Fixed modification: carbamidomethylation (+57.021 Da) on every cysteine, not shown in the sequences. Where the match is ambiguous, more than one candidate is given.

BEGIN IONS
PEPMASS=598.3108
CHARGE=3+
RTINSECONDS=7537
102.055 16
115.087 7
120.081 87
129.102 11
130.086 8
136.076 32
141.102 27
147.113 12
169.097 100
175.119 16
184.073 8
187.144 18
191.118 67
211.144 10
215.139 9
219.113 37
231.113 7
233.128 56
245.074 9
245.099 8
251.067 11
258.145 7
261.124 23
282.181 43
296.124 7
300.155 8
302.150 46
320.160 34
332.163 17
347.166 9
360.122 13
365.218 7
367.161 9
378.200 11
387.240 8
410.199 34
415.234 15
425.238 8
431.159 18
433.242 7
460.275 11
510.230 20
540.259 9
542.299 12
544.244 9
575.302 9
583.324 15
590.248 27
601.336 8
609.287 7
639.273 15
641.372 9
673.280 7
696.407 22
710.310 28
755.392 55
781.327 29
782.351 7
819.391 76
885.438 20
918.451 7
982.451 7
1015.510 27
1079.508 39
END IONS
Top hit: AFTLPALPYPM[+15.9949]DALEK
Reliability: confident
Modified residues: oxidation on M11; Monoisotopic mass: 1791.9117 Da; Mass error: -0.6 ppm; Cleavages seen: 10 of 15; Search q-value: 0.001; Source protein: Superoxide dismutase (D9Q98_003245, A0A9D4YZ89); Neutral mass: 1791.911 Da; Residues whose order the peaks leave open: A1-F2, P5-A6, P10-M11, A13-E15
Labelled peaks: 102.055 imm(E), 120.081 imm(F), 129.102 y1-H2O+, 130.086 y1-NH3+, 136.076 imm(Y), 141.102 internal PA-CO, 147.113 y1+, 169.097 internal PA, 187.144 internal TL-CO, 191.118 a2+, 211.144 internal LP, 215.139 internal TL, 219.113 b2+, 233.128 internal PY-CO, 258.145 y2-H2O+, 261.124 internal PY, 282.181 internal LPA, 300.155 internal DAL, 302.150 b3-H2O+, 320.160 b3+, 360.122 internal PM[+15.9949]D, 378.200 y7-CH4SO++, 410.199 y7++, 415.234 b4-H2O+, 431.159 internal PM[+15.9949]DA, 433.242 b4+, 460.275 y4+, 540.259 y9++, 542.299 internal PALPY, 544.244 internal PM[+15.9949]DAL, 575.302 y5+, 583.324 b6-H2O+, 601.336 b6+, 696.407 b7-H2O+, 755.392 y7-CH4SO+, 819.391 y7+, 918.451 y8-CH4SO+, 982.451 y8+, 1015.510 y9-CH4SO+, 1079.508 y9+

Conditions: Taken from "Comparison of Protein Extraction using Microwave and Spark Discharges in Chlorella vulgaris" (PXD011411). The biological source of the sample is Chlorella vulgaris. The sample: material: whole cells; treatment: spark discharge; extract: pellet; time: directly processed. Protein digestion was performed with trypsin. Instrument and fragmentation method: Q Exactive, HCD.